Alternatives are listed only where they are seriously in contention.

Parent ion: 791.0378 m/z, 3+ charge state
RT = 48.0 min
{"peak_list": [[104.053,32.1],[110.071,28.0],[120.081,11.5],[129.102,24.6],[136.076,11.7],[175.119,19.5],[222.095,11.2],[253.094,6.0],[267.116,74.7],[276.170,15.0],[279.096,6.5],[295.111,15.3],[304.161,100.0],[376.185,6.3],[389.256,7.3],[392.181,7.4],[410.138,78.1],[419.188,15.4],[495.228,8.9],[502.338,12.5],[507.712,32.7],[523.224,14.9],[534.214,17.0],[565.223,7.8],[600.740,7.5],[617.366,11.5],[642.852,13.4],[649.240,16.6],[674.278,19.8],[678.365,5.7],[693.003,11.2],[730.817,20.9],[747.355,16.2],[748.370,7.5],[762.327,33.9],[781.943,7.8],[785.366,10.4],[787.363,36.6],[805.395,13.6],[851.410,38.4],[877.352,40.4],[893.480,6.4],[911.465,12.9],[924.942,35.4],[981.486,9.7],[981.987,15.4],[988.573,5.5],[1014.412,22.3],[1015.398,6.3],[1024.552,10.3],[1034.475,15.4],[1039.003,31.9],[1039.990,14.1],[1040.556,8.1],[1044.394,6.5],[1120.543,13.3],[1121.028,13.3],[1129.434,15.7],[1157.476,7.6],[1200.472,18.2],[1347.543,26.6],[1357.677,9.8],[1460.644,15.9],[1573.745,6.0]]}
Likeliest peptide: MYDLFKIIFADHDIDDDER
Probability: 99%
Modified residues: none
Calculated monoisotopic mass: 2370.0838 Da
Backbone bonds with an ion: 18 of 18
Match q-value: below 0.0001
Protein match: Co-chaperone DjlA N-terminal domain-containing protein (Celly_1748, F0RBF0)
Residues: 79-97
Assignments:
M immonium	104.053
H immonium	110.071
F immonium	120.081
Y immonium	136.076
y1	175.119
internal DH	253.094
a2	267.116
internal FK	276.170
internal YD	279.096
b2	295.111
y2	304.161
internal DLF	376.185
internal LFK	389.256
internal YDL	392.181
b3	410.138
y3	419.188
a4	495.228
internal LFKI	502.338
y8²⁺	507.712
b4	523.224
y4	534.214
y9²⁺	565.223
y10²⁺	600.740
y5	649.240
y11²⁺	674.278
y17³⁺	693.003
y12²⁺	730.817
y18³⁺	747.355
y6	762.327
p-NH3³⁺	785.366
y13²⁺	787.363
b13²⁺	805.395
y14²⁺	851.410
y7	877.352
b7	911.465
y15²⁺	924.942
y16²⁺	981.486
y16²⁺+i	981.987
y8	1014.412
b8	1024.552
b17²⁺	1034.475
y17²⁺	1039.003
y18²⁺	1120.543
y9	1129.434
y10	1200.472
y11	1347.543
b11	1357.677
y12	1460.644

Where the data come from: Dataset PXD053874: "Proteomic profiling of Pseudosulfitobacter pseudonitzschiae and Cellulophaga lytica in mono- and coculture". Species in the dataset: Cellulophaga lytica and Pseudosulfitobacter pseudonitzschiae. Digestion was done with trypsin. The fragmentation method was HCD, and the measurements were made on Orbitrap Exploris 480.